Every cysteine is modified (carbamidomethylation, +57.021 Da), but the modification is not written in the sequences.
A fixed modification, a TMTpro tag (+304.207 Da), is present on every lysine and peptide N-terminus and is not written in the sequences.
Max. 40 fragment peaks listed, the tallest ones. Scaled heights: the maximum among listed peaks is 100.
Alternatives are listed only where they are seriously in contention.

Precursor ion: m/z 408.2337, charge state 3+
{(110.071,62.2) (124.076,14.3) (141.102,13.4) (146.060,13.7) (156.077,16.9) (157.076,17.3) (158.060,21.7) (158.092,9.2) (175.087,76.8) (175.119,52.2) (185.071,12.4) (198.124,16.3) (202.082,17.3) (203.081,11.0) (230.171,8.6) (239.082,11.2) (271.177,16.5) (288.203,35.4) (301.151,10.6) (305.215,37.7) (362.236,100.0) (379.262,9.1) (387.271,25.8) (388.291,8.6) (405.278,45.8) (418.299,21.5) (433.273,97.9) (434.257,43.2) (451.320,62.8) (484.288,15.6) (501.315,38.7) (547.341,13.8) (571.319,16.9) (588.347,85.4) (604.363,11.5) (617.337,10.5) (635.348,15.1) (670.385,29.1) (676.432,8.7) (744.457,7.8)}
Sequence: GAW[Oxidation]SNVLR
Certainty: fairly high
Molecular formula: C48[13C]7H88N14[15N]2O15
Theoretical neutral mass: 1221.6791 Da
Error: +0.2 ppm
Share of listed intensity explained: 55%
Order not shown by the fragments: none
Peak annotations: y1 at 175.119, y2 at 288.203, y3 at 387.271, y4 at 501.315, y5 at 588.347, b1 at 362.236, b2 at 433.273, b3 at 635.348, y1-NH3 at 158.092, y2-NH3 at 271.177, y4-NH3 at 484.288, y5-NH3 at 571.319, b3-H2O at 617.337, a2 at 405.278, int(SN) at 202.082, int(SNV) at 301.151, whole tag at 305.215

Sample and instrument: Sample source (organism): Rattus norvegicus. The proteins underwent trypsin digestion. Acquired on Q Exactive HF.